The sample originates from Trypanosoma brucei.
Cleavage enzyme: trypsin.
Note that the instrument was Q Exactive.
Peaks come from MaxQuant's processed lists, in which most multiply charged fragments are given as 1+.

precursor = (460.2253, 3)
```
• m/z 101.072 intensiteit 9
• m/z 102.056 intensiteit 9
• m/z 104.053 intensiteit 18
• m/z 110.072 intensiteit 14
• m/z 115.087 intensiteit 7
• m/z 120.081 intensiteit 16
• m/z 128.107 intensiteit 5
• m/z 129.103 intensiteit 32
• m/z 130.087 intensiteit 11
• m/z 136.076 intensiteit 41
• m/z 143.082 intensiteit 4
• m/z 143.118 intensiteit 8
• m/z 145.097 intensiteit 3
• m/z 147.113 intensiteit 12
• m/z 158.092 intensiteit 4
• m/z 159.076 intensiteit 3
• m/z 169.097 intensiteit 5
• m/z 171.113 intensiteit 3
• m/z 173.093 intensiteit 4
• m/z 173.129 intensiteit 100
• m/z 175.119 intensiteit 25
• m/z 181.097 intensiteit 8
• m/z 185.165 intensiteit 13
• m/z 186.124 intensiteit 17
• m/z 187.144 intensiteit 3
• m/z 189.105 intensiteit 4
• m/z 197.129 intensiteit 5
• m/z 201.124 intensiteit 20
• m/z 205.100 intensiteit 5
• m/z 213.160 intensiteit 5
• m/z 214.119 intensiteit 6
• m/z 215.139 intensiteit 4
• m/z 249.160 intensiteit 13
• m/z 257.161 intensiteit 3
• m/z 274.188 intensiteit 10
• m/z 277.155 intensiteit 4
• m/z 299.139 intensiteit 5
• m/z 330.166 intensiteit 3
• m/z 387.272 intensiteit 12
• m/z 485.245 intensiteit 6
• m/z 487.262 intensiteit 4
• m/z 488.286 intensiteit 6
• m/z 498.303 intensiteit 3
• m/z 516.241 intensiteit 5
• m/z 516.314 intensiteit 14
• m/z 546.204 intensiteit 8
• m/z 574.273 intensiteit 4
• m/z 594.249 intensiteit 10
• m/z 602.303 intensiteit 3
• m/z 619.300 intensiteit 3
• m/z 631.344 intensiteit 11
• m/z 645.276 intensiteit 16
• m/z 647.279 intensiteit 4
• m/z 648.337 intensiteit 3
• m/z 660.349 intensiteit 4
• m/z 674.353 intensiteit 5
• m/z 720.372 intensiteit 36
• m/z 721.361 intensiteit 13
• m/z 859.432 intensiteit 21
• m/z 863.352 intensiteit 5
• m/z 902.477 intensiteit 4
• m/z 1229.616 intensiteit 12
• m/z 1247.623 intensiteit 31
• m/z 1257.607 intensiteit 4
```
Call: MTREETDELVR 99%
Mods: none; Error: -1.3 ppm; Protein: Uncharacterized protein (Tb03.48K5.780, Q582N6); Residues: 14-24; Observed mass: 1377.654 Da; Order not fixed by the main ion series: T2-E5
Peak identities: 175.119 = y1, 274.188 = y2, 387.272 = y3, 516.314 = y4, 631.344 = y5, 1247.623 = y10, 647.279 = b5, 863.352 = b7, 158.092 = y1-NH3, 257.161 = y2-NH3, 498.303 = y4-H2O, 1229.616 = y10-H2O, 205.100 = a2, 516.241 = int TREE, 102.056 = Imm-E, 104.053 = Imm-M